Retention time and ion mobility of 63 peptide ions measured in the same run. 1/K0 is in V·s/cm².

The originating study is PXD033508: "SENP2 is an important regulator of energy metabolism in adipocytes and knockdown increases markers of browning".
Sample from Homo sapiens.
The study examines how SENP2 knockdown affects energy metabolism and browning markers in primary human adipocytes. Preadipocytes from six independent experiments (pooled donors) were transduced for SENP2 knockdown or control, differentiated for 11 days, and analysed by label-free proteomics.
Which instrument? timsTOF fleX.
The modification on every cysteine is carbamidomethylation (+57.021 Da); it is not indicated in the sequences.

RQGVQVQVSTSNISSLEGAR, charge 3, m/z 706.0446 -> 1/K0 0.867, RT 26.9 min
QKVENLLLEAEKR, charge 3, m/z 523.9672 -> 1/K0 0.798, RT 27.1 min
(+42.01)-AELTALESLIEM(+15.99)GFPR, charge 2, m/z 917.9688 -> 1/K0 1.129, RT 81.5 min
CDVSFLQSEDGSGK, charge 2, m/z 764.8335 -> 1/K0 0.980, RT 25.3 min
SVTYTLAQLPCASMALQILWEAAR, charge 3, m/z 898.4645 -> 1/K0 1.000, RT 80.8 min
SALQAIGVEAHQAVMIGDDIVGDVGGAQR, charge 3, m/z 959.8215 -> 1/K0 1.186, RT 79.1 min
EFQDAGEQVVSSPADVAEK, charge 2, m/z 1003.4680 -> 1/K0 1.120, RT 25.2 min
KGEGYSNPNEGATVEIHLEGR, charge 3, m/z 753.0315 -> 1/K0 0.985, RT 20.8 min
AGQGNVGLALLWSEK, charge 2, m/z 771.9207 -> 1/K0 1.023, RT 58.0 min
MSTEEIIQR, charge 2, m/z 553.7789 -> 1/K0 0.859, RT 16.8 min
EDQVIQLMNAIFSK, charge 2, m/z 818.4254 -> 1/K0 1.048, RT 80.1 min
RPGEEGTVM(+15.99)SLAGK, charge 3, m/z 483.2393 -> 1/K0 0.697, RT 7.2 min
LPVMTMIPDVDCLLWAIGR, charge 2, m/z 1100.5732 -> 1/K0 1.210, RT 80.8 min
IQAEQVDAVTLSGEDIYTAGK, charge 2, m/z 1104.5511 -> 1/K0 1.193, RT 42.7 min
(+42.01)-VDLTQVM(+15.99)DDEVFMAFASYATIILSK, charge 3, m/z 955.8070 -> 1/K0 1.136, RT 82.4 min
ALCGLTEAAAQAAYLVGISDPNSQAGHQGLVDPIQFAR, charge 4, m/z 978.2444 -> 1/K0 1.157, RT 79.1 min
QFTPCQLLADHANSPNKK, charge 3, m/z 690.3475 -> 1/K0 0.886, RT 27.6 min
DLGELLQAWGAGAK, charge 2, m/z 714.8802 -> 1/K0 0.962, RT 77.9 min
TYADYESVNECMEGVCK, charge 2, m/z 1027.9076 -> 1/K0 1.127, RT 30.1 min
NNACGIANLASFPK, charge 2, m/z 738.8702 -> 1/K0 0.998, RT 39.9 min
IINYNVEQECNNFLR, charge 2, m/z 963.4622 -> 1/K0 1.102, RT 41.7 min
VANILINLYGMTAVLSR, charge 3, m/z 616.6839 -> 1/K0 0.880, RT 80.2 min
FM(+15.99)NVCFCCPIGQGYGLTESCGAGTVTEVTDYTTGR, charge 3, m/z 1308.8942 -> 1/K0 1.134, RT 60.4 min
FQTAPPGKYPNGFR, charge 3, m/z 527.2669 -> 1/K0 0.820, RT 17.9 min
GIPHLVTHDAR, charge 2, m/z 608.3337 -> 1/K0 0.908, RT 7.0 min
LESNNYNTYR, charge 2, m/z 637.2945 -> 1/K0 0.906, RT 7.1 min
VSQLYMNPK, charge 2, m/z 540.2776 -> 1/K0 0.866, RT 12.7 min
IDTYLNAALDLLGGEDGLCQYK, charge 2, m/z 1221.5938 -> 1/K0 1.307, RT 79.8 min
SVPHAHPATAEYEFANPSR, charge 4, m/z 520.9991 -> 1/K0 0.849, RT 13.8 min
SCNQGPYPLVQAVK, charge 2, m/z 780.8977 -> 1/K0 1.004, RT 29.4 min
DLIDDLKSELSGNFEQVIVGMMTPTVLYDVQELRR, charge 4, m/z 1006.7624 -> 1/K0 1.072, RT 81.2 min
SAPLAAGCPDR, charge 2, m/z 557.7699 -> 1/K0 0.820, RT 6.0 min
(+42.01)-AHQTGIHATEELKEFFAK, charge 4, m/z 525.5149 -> 1/K0 0.835, RT 45.0 min
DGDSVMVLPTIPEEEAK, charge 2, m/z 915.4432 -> 1/K0 1.088, RT 48.1 min
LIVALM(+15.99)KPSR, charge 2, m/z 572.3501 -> 1/K0 0.893, RT 16.8 min
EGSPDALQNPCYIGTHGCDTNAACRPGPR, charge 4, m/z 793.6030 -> 1/K0 0.962, RT 18.6 min
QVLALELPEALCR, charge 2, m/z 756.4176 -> 1/K0 0.991, RT 59.5 min
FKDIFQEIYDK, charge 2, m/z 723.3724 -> 1/K0 0.950, RT 49.5 min
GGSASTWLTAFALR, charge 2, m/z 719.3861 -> 1/K0 0.968, RT 69.5 min
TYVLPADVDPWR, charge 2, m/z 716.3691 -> 1/K0 0.956, RT 51.9 min
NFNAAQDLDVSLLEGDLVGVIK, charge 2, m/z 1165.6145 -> 1/K0 1.262, RT 79.6 min
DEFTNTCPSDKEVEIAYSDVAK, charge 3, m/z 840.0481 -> 1/K0 0.941, RT 40.4 min
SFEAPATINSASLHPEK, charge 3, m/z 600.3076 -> 1/K0 0.913, RT 24.5 min
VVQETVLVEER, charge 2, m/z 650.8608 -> 1/K0 0.931, RT 20.1 min
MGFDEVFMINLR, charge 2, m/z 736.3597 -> 1/K0 0.965, RT 76.1 min
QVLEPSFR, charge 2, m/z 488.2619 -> 1/K0 0.812, RT 20.9 min
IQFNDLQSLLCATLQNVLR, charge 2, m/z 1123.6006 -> 1/K0 1.218, RT 81.1 min
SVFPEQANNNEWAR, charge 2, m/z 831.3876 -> 1/K0 1.014, RT 30.3 min
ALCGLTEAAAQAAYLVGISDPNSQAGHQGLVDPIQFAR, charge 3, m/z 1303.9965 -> 1/K0 1.308, RT 79.1 min
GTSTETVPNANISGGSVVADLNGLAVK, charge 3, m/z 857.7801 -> 1/K0 1.018, RT 54.5 min
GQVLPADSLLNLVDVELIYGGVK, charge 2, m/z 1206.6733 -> 1/K0 1.308, RT 80.4 min
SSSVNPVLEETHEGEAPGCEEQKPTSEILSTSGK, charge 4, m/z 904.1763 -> 1/K0 0.945, RT 26.7 min
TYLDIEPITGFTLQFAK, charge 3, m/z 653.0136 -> 1/K0 0.937, RT 78.9 min
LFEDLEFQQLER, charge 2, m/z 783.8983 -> 1/K0 1.007, RT 55.0 min
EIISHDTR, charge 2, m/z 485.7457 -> 1/K0 0.812, RT 4.5 min
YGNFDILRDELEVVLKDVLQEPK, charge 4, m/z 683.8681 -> 1/K0 0.927, RT 80.6 min
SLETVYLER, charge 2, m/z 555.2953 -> 1/K0 0.867, RT 29.8 min
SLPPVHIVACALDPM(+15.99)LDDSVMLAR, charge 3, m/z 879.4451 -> 1/K0 0.949, RT 66.6 min
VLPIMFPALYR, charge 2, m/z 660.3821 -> 1/K0 0.933, RT 73.6 min
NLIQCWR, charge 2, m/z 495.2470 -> 1/K0 0.812, RT 30.8 min
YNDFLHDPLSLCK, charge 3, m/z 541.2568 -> 1/K0 0.750, RT 45.5 min
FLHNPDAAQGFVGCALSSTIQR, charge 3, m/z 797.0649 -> 1/K0 0.938, RT 47.8 min
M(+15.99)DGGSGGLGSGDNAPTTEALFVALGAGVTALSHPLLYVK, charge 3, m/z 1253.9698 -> 1/K0 1.384, RT 80.6 min